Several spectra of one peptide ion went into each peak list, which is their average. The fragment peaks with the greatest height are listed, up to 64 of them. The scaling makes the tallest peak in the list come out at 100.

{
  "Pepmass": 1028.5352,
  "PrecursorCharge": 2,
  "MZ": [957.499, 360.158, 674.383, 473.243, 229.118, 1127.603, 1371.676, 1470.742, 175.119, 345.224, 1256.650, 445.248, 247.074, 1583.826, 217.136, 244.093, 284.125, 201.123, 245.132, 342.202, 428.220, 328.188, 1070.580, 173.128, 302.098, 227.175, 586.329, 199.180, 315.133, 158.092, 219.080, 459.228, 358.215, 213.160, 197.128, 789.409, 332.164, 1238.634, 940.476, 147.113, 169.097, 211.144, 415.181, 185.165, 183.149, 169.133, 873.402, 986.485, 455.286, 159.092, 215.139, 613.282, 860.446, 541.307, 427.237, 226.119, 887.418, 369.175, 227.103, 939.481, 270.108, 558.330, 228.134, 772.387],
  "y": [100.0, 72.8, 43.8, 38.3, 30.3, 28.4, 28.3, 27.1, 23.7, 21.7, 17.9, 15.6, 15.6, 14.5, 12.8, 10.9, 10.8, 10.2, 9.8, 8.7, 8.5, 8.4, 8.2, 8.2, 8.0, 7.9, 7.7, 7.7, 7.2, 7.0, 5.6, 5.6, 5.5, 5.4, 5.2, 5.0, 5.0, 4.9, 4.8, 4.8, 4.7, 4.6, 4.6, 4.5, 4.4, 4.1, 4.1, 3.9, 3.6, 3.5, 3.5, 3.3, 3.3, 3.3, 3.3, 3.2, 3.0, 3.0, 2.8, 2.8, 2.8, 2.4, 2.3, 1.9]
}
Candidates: {"IDMIIVDEGIPADSLEGLR": "99%"}
Modified residues: none; Elemental formula: C89H150N22O31S; Monoisotopic mass: 2055.0558 Da; Explained intensity: 87%; Backbone bonds with an ion: 14 of 18
Labelled peaks:
158.09 y1-NH3
169.10 internal PA
175.12 y1
183.15 internal IP-CO
185.17 internal IV-CO
199.18 internal II-CO
201.12 a2
211.14 internal IP
213.16 internal IV
217.14 internal MI-CO
219.08 internal DM-CO
227.18 internal II
229.12 b2
245.13 internal MI
247.07 internal DM
284.13 internal PAD
302.10 internal DEG
328.19 internal IVD
332.16 a3
345.22 y3
358.22 internal MII
360.16 b3
415.18 internal DEGI
445.25 a4
473.24 b4
558.33 a5
586.33 b5
613.28 internal PADSLE
674.38 y6
772.39 y7-NH3
789.41 y7
860.45 y8
939.48 y9-H2O
940.48 y9-NH3
957.50 y9
986.49 b9
1070.58 y10
1127.60 y11
1238.63 y12-H2O
1256.65 y12
1371.68 y13
1470.74 y14
1583.83 y15

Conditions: Species of origin: Escherichia coli. Precursor fragmentation: HCD.